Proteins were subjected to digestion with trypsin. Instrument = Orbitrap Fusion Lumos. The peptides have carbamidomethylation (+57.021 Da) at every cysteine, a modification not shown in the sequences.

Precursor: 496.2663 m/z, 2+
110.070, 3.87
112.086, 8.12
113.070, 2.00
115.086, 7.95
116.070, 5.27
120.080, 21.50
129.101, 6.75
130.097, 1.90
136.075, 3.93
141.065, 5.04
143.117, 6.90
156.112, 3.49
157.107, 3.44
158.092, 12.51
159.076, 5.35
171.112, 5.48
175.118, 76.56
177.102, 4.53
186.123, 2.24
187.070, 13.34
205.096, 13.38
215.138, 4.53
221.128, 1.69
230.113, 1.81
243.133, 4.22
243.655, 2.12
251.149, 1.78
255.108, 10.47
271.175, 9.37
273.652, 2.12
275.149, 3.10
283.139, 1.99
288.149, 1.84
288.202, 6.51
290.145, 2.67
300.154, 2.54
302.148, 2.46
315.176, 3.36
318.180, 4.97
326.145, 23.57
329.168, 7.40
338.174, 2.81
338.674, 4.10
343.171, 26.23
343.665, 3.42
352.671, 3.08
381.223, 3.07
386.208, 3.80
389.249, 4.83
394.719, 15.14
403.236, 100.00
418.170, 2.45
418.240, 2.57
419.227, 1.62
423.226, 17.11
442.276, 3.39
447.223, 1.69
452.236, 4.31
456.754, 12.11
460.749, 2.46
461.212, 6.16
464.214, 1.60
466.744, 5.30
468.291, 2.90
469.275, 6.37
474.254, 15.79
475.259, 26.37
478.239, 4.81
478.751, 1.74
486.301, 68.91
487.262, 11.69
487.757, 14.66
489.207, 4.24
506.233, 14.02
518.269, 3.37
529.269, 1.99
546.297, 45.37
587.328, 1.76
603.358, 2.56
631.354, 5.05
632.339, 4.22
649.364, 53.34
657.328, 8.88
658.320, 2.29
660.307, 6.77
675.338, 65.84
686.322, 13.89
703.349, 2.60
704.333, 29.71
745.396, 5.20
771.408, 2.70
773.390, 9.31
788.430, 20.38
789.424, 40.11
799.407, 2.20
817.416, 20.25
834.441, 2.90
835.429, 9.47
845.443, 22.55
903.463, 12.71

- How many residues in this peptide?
  The peptide has 8 residues.

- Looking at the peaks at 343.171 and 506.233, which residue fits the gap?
  The interval measures 163.062 and matches tyrosine (Y), residue mass 163.063.

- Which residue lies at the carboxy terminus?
  Arginine (R)

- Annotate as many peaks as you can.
  y1 175.118 | y2 288.202 | y3 389.249 | y4 486.301 | y4++ 243.655 | y5 649.364 | y6++ 403.236 | y7++ 460.749 | b2 187.070 | b3 343.171 | b4 506.233 | b5++ 302.148 | b6 704.333 | b6++ 352.671 | b7 817.416 | y1-H2O 157.107 | y1-NH3 158.092 | y2-NH3 271.175 | y4-H2O 468.291 | y4-NH3 469.275 | y5-H2O 631.354 | y5-NH3 632.339 | y6-NH3++ 394.719 | y7-NH3 903.463 | y7-NH3++ 452.236 | b3-NH3 326.145 | b4-NH3 489.207 | b6-H2O 686.322 | b6-H2O++ 343.665 | b7-H2O 799.407 | a2 159.076 | a3 315.176 | a4 478.239 | a7 789.424 | precursor-H2O++ 487.262 | precursor-NH3++ 487.757 | internal TL 215.138 | internal RYPT 518.269 | imm R-NH3 112.086 | imm Y 136.075

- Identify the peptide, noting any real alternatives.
  ADRYPTLR, confident, 99%
Probable second peptide in the scan: FGIEAGKDR, charge 2, m/z 496.76; its peaks: b2 205.096 | y2 290.145 | b3 318.180 | y3 418.240 | b4 447.223 | y4 475.259 | y5 546.297 | y6 675.338 | y8 845.443